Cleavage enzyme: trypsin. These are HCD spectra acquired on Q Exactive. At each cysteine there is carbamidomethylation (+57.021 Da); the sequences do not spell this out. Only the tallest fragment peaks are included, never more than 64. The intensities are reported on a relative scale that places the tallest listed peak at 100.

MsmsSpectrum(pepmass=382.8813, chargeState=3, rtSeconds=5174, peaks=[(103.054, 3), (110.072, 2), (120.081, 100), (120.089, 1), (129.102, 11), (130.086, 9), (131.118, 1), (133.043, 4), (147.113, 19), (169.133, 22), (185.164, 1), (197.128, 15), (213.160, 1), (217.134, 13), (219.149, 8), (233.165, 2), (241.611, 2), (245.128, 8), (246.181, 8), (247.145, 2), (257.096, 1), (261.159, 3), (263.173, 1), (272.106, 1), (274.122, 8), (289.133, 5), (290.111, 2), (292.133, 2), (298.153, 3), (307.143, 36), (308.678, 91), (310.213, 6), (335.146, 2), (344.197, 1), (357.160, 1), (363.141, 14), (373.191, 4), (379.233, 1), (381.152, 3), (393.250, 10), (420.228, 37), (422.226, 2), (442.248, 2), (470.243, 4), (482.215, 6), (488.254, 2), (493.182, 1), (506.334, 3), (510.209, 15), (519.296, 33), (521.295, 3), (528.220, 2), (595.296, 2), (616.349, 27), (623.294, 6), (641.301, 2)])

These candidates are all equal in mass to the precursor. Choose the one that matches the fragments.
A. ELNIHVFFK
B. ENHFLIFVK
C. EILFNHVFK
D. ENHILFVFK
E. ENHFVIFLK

Best fit: B
Compare the matched b and y ions: 1 for A, 9 for B, 3 for C, 4 for D and 4 for E.

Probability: 0.99
Ion assignments: 120.081: immonium F; 147.113: y1+; 197.128: y3++; 510.209: b4-H2O+; 363.141: b3-H2O+; 129.102: y1-H2O+; 393.250: y3+; 130.086: y1-NH3+; 246.181: y2+; 310.213: y5++; 623.294: b5-H2O+; 381.152: b3+; 506.334: y4+; 528.220: b4+; 110.072: immonium H; 641.301: b5+